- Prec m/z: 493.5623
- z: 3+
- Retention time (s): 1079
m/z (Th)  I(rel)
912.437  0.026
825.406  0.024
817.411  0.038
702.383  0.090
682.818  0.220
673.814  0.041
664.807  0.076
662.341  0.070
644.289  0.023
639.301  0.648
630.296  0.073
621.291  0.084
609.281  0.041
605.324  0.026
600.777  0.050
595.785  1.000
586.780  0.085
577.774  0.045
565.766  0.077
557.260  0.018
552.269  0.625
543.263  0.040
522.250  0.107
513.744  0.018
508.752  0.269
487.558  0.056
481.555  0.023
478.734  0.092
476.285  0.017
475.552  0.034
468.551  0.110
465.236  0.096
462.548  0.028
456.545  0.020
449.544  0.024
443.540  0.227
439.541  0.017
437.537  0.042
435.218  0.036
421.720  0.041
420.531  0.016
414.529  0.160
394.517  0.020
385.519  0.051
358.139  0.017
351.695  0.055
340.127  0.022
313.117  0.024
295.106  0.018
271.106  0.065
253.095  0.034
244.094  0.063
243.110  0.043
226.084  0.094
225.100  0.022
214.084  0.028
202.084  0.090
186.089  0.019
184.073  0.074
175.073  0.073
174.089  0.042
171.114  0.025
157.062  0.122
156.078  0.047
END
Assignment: GGSSSSSSYGSGRRF
Match confidence: very strong
Modifications: none
Molecular formula: C59H91N21O24
Calculated monoisotopic mass: 1477.6546 Da
Precursor error: +7.1 ppm
Matched intensity: 65%
Bond coverage: 7 of 14
Observed mass: 1477.665 Da
Residues the ladder does not order: Y9-F15
Labelled peaks: 157.062 [int SS-H2O] | 174.089 [a3] | 175.073 [int SS] | 184.073 [b3-H2O] | 202.084 [b3] | 271.106 [b4-H2O] | 358.139 [b5-H2O] | 421.720 [y7^2] | 465.236 [y8^2] | 487.558 [p-H2O^3] | 508.752 [y9^2] | 543.263 [y10-H2O^2] | 552.269 [y10^2] | 586.780 [y11-H2O^2] | 595.785 [y11^2] | 605.324 [y5-NH3] | 630.296 [y12-H2O^2] | 639.301 [y12^2] | 662.341 [y6-NH3] | 673.814 [y13-H2O^2] | 682.818 [y13^2] | 825.406 [y7-NH3] | 912.437 [y8-NH3]

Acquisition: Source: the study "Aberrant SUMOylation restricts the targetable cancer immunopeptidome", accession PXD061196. Species sampled: Homo sapiens. Sample conditions: strain: Karpas-1106P; material: cells (cell line); health: primary mediastinal large B-cell lymphoma; extract: HLA class-I bound peptides (W6/32 immunopurification). The peptides under study were measured in the absence of a protease digestion step. Instrument: Q Exactive, HCD.